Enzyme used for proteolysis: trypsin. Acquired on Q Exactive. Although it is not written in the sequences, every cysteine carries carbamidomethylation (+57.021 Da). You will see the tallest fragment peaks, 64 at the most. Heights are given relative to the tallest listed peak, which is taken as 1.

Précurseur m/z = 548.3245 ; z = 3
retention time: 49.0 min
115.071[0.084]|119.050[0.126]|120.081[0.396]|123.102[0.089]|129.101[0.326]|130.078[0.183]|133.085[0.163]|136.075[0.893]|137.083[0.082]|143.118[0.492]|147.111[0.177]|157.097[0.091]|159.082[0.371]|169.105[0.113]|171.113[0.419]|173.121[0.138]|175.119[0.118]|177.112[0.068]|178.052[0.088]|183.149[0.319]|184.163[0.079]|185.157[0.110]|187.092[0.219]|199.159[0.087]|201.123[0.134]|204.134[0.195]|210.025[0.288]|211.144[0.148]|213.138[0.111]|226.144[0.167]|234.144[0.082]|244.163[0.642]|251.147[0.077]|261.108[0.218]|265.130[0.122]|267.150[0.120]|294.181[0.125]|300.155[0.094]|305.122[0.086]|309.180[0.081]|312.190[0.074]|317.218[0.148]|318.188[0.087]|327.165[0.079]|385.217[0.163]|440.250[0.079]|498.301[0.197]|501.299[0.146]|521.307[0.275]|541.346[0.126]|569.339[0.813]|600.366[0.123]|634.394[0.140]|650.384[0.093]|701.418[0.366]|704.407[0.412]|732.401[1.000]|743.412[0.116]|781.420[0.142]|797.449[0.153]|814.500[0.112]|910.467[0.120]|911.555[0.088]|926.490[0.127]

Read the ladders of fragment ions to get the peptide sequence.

The 3+ precursor at m/z 548.3245 corresponds to a neutral mass of 1641.952 Da.

y series (read from the C-terminus; start 19.018, water plus a proton):
y1 147.111: +128.093 = K
y2 244.163: +97.052 = P
y(n) 501.299: +257.136 = maybe A + W, or E + K, or R + T; order not shown
y(n) 600.366: +99.067 = V
y(n) 701.418: +101.052 = T
y(n) 814.500: +113.082 = L/I
y(n) 911.555: +97.055 = P
The gap from the last y ion to the whole peptide (MH+) is 731.40, which corresponds to residues not identified by this step

The b series goes from the N-terminus, and its starting value is a proton (1.007):
b(n) 385.217: +384.210 = residues not identified by this step
b(n) 498.301: +113.084 = L/I
b(n) 569.339: +71.038 = A
b(n) 732.401: +163.062 = Y

That gives [384.210 Da]LAYPLTV[257.136 Da]PK; these steps do not settle the rest. I and L are not distinguished.

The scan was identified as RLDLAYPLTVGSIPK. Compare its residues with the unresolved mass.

The gap of 384.210 is RLD, calculated 384.212.
The gap of 257.136 is GSI, calculated 257.138.
The peptide's calculated mass is 1641.945 Da.

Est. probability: 0.99
Marked peaks:
y1-H2O: 129.101
imm(Y): 136.075
y1: 147.111
y2: 244.163
internal-PLT-H2O: 294.181
internal-DLA: 300.155
internal-PLT: 312.190
b3: 385.217
b4: 498.301
y5: 501.299
a5: 541.346
b5: 569.339
y6: 600.366
y7: 701.418
a6: 704.407
b6: 732.401
y8: 814.500
y9: 911.555